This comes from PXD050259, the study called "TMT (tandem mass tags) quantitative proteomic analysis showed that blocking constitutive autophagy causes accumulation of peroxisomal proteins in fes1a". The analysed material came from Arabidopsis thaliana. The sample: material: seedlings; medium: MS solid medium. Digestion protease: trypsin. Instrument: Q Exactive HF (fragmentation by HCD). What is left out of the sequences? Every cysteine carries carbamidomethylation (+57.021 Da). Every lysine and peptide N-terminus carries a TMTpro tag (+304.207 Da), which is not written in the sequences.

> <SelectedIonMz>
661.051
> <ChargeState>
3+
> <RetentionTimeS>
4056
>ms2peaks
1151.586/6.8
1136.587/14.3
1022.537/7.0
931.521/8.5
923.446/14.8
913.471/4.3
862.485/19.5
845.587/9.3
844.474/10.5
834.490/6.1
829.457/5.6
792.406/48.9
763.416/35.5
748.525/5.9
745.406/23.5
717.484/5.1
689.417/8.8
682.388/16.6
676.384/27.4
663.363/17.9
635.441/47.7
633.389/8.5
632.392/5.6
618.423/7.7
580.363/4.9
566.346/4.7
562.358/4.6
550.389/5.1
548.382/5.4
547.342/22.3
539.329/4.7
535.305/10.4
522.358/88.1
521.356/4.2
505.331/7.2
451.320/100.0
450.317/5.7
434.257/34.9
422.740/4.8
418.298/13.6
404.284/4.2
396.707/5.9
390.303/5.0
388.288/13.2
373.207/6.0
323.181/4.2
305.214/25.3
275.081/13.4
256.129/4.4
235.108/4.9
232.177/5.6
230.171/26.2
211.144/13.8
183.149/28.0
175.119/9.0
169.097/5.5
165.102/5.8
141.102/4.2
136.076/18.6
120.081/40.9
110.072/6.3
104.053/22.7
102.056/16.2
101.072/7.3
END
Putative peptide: ELESVCNPIIAK
Certainty: very high
Mods: only the fixed ones; Formula: C75[13C]14H151N17[15N]4O26S; Theoretical neutral mass: 1980.1211 Da; Share of listed intensity explained: 53%; Bond coverage: 9 of 11; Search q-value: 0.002; Protein match: Heat shock 70 kDa protein 2 (HSP70-2, P22954); Residues whose order the peaks leave open: C6-P8
Peak labels:
102.06: immonium E
183.15: int(PI-CO)
211.14: int(PI)
275.08: int(CN)
305.21: intact tag
434.26: b1
451.32: y1
505.33: y2-NH3
522.36: y2
547.34: b2
635.44: y3
676.38: b3
745.41: b4-H2O
748.53: y4
763.42: b4
834.49: a5
844.47: b5-H2O
862.49: b5
Probable second peptide in the scan: ETQEMLDFCAK (3+, m/z 660.67): b2 535.31, b3 663.36, y3 682.39, b4 792.41, y4 829.46, b5 923.45